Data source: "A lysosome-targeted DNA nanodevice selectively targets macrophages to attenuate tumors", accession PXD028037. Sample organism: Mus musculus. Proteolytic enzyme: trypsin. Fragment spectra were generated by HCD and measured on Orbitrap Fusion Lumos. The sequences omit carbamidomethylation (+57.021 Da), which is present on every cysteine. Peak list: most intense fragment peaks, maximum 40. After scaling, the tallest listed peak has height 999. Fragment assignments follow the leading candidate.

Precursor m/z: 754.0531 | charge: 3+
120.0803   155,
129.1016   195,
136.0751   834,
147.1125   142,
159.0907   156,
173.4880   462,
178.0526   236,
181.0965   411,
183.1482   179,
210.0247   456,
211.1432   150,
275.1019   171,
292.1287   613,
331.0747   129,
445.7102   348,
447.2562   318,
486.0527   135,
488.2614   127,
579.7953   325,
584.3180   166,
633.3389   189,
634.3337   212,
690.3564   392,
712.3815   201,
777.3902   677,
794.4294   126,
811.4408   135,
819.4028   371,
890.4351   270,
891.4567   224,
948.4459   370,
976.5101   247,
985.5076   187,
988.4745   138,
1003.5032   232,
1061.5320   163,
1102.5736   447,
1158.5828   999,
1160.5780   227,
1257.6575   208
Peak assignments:
147.1125  y1
634.3337  y5
819.4028  y7
948.4459  y8
1061.5320  y9
1158.5828  y10
579.7953  y10++
1257.6575  y11
292.1287  b2
445.7102  b7++
1003.5032  b8
1102.5736  b9
129.1016  y1-H2O
488.2614  y4-NH3
976.5101  y17-NH3++
275.1019  b2-NH3
712.3815  b12-H2O++
183.1482  int PL-CO
211.1432  int PL
120.0803  immonium F
136.0751  immonium Y
Proposed peptide: YQQVFSHIVPLEGQEMQVK (confidence 99%)
Modified residues: none
Calculated mass: 2259.1358 Da
Precursor error: +0.7 ppm
Order not shown by the fragments: Y1-Q2, Q3-H7, G13-Q14, E15-V18